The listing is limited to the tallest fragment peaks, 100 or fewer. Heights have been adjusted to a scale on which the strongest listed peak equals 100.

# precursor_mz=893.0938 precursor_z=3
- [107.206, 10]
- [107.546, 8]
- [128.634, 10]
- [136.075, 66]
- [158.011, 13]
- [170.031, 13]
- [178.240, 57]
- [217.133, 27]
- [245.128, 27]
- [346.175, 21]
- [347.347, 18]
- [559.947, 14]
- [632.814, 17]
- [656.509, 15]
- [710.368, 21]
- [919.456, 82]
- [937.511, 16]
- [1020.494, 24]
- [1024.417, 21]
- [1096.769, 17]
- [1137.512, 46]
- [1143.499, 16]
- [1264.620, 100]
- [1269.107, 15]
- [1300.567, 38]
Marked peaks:
136.08 → immonium Y
217.13 → PF-28 internal
245.13 → PF internal
346.18 → PFT internal
632.81 → y12^2+
919.46 → y9
1020.49 → y10
1024.42 → b10
1137.51 → b11
1264.62 → y12
1300.57 → b12
Possible identities:
  ASDGKTN[Deamidated]YEGLYIPFTPTSIMDGAK: favoured, 75%
  something unlisted: outside chance, 25%
Neutral mass: 2676.260 Da

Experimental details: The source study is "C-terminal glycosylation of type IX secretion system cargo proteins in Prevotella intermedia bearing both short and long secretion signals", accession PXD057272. Sample source (organism): Prevotella intermedia ATCC 25611 = DSM 20706. Experimental condition: strain: ATCC 25611; medium: brain-heart infusion and tryptic soy broth with hemin, vitamin K and cysteine; time: 24 h growth. For digestion, trypsin was used. Instrument: Orbitrap Fusion Lumos, HCD.